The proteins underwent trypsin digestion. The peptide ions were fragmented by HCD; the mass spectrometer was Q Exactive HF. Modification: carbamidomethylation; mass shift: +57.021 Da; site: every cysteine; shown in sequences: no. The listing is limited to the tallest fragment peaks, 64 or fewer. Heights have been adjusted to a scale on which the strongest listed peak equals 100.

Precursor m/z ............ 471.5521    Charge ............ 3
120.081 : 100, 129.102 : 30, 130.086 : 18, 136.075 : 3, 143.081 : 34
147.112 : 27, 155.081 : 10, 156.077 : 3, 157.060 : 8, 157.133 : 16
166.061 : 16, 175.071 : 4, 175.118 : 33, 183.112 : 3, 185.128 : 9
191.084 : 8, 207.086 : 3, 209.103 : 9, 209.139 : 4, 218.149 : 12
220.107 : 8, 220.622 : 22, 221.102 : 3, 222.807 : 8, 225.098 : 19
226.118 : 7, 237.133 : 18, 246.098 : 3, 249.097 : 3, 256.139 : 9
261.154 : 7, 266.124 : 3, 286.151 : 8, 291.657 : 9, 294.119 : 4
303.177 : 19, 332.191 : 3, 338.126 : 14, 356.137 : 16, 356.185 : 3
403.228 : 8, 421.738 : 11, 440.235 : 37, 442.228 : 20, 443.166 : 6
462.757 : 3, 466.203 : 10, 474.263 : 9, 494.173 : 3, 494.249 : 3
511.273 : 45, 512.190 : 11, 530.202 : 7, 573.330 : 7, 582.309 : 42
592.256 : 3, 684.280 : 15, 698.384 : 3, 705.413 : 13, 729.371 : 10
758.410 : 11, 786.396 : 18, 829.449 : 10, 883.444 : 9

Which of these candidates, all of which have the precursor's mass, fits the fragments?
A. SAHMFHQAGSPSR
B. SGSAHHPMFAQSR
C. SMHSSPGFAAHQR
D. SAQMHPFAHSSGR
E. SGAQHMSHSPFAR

C
Matched fragment ions of the b and y series: 1 for A, 1 for B, 16 for C, 1 for D and 1 for E.

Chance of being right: 0.99
Peaks accounted for: imm F at 120.081, int(AA) at 143.081, int(PG) at 155.081, int(SS-H2O) at 157.060, int(SS) at 175.071, y1 at 175.118, a2 at 191.084, int(HS-H2O) at 207.086, int(AH) at 209.103, y3^2+ at 220.622, int(HS) at 225.098, y4^2+ at 256.139, int(HQ) at 266.124, y2-NH3 at 286.151, y5^2+ at 291.657, y2 at 303.177, b3-H2O at 338.126, b3 at 356.137, y3 at 440.235, y8^2+ at 442.228, b4 at 443.166, y4-NH3 at 494.249, y4 at 511.273, b5-H2O at 512.190, b5 at 530.202, y5 at 582.309, b7 at 684.280, y6 at 729.371, y7 at 786.396, y8 at 883.444